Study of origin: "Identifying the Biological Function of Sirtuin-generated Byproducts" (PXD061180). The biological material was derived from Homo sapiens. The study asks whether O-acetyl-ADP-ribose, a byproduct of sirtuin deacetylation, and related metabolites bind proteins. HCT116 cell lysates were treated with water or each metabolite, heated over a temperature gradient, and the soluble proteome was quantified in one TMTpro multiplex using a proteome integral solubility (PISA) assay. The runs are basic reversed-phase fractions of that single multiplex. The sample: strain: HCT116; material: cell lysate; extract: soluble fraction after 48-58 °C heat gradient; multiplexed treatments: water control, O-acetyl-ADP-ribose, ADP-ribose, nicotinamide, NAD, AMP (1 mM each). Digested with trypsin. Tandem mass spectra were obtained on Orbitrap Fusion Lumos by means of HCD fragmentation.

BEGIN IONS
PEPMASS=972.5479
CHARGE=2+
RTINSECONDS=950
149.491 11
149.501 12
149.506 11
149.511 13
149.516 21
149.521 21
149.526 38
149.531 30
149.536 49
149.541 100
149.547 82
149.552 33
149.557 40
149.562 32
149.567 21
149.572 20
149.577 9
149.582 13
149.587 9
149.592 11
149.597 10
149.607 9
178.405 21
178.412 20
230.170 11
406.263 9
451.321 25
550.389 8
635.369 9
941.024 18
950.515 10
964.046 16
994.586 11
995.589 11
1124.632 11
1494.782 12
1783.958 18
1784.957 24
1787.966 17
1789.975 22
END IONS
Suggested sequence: (tmtpro)-TTQSVEGATGSAVK(tmtpro)
How sure: 80%
Neutral mass: 1943.081 Da
Fragment assignments:
406.26  b1
451.32  y1
550.39  y2
635.37  b3
950.52  b6
994.59  y8
995.59  y8+i